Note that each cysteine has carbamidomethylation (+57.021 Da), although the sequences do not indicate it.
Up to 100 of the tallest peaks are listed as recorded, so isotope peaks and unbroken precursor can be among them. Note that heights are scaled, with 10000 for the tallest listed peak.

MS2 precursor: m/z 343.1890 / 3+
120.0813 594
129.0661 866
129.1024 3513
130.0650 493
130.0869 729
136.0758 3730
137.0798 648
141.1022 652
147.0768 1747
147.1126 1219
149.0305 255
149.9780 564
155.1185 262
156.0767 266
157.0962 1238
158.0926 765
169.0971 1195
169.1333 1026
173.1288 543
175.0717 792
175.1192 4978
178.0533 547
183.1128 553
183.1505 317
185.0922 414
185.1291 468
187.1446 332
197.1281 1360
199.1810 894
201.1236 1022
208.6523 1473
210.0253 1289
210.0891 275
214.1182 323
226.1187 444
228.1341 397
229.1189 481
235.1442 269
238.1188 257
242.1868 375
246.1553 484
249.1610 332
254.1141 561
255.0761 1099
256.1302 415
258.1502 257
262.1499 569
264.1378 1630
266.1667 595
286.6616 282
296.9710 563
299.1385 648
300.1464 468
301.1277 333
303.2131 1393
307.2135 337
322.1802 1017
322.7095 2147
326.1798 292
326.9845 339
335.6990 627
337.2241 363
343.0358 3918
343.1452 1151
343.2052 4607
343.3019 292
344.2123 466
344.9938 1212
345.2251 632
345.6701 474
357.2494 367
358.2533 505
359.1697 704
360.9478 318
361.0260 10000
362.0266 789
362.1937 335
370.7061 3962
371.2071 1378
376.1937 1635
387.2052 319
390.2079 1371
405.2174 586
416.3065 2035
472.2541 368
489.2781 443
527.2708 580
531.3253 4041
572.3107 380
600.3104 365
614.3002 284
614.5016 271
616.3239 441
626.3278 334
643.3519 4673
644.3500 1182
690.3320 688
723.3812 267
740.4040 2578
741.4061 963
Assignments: y1 +R 175.1192; y2 +S 262.1499; y3 +N 376.1937; y4 +L 489.2781; y5 +T[-18.0106] 572.3107; y5^2 286.6616; y6 +A 643.3519; y6^2 322.1802; y7 +P 740.4040; y7^2 370.7061; b2 +LS 201.1236; y1-NH3 158.0926; y3-NH3 359.1697; y4-NH3 472.2541; y6-NH3 626.3278; y7-NH3 723.3812; y7-NH3^2 362.1937; y8-H2O^2 405.2174; b2-H2O 183.1128; a2 173.1288; internal SPA-H2O 238.1188; internal SPA 256.1302; y7^2 M+1 371.2071; y6 M+1 644.3500; y7 M+1 741.4061
Putative peptide: LSSPAT[-18.0106]LNSR (prob. 90%)
Mass error: -0.6 ppm
Explained intensity: 28%
Bonds covered: 8 of 9
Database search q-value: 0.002
Residues the ladder does not order: L1-S2

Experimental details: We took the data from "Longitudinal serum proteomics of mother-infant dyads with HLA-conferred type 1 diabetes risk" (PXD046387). Material from Homo sapiens was analysed. Protein cleavage by trypsin. Mass spectrometer: Q Exactive HF. Fragmentation method: HCD.